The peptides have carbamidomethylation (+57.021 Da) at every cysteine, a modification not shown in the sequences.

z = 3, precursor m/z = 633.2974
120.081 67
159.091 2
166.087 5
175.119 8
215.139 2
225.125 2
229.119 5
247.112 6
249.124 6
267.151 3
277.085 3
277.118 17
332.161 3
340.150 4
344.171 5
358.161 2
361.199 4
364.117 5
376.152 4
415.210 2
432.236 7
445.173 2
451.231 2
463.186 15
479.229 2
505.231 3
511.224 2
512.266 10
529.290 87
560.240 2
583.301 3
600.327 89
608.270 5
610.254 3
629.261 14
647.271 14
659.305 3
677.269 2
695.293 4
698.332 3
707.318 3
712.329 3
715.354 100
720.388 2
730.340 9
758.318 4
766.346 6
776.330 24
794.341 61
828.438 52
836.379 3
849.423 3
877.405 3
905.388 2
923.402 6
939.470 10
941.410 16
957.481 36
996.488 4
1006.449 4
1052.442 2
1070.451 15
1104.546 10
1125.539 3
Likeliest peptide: VM[Oxidation]ESPSFFELDAPAWR
Confidence: 0.99
Modifications: oxidation on M2
Formula: C87H124N20O26S
Calculated monoisotopic mass: 1896.8716 Da
Precursor mass error: -0.7 ppm
Matched intensity: 93%
Backbone bonds with an ion: 14 of 15
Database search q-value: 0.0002
Source protein: Pyruvate dehydrogenase E1 component subunit beta (LOC113496524, A0A7E5VTA1)
Location: 309-324
Species: Trichoplusia ni
Order taken from the database: V1-M2
Fragment annotation: 175.119 y1 | 361.199 y2 | 432.236 y3 | 529.290 y4 | 600.327 y5 | 715.354 y6 | 828.438 y7 | 957.481 y8 | 1104.546 y9 | 247.112 b2 | 376.152 b3 | 463.186 b4 | 560.240 b5 | 647.271 b6 | 794.341 b7 | 941.410 b8 | 1070.451 b9 | 344.171 y2-NH3 | 415.210 y3-NH3 | 512.266 y4-NH3 | 583.301 y5-NH3 | 698.332 y6-NH3 | 939.470 y8-H2O | 445.173 b4-H2O | 629.261 b6-H2O | 730.340 b7-CH4SO | 776.330 b7-H2O | 877.405 b8-CH4SO | 923.402 b8-H2O | 1006.449 b9-CH4SO | 1052.442 b9-H2O | 766.346 a7 | 229.119 LD internal | 249.124 FE-CO internal | 277.085 M[Oxidation]E internal | 277.118 FE internal | 332.161 PSF internal | 340.150 ELD-H2O internal | 358.161 ELD internal | 364.117 M[Oxidation]ES internal | 479.229 PSFF internal | 505.231 FELD internal | 608.270 PSFFE internal | 120.081 imm F | 159.091 imm W

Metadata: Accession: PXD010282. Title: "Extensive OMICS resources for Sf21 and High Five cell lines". Species listed for the study: Spodoptera frugiperda and Trichoplusia ni. Sample conditions: strain: High Five; material: cells; extract: tryptic peptides, high pH reversed-phase prefractionated; method: MaxQuant Andromeda peak list, HCD FTMS. The protease here was trypsin. Peaks come from MaxQuant's processed lists, in which most multiply charged fragments are given as 1+.